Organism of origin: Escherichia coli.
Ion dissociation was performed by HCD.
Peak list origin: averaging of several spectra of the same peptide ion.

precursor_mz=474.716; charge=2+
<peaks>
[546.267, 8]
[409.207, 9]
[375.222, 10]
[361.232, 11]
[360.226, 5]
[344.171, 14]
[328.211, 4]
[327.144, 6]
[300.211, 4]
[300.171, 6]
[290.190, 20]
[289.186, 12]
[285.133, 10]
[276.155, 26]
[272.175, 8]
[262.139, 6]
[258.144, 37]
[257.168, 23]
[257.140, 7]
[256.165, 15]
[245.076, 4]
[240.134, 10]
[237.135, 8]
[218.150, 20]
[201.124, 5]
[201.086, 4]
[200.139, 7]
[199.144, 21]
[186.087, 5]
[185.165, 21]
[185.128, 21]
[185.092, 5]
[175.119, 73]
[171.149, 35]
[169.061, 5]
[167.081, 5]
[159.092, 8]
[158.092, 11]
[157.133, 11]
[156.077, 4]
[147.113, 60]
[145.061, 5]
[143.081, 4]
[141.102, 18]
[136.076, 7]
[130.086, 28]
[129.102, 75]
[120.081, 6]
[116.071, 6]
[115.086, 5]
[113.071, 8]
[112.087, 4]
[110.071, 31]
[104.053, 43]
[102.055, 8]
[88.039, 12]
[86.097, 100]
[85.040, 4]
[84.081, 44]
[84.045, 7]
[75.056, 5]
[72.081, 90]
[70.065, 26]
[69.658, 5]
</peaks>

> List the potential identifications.
DGMVHFDK
Reliability: high

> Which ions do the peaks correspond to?
Imm-V 72.081
Imm-K-NH3 84.081
a1 88.039
Imm-M 104.053
Imm-H 110.071
Imm-F 120.081
y1-H2O 129.102
y1-NH3 130.086
a2 145.061
y1 147.113
y2 262.139
y3 409.207
y4 546.267

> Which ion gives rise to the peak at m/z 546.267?
You are looking at y4 at m/z 546.267, which corresponds to the last 4 residues (HFDK), charge 1+.

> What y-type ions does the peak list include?
y1, y2, y3 and y4.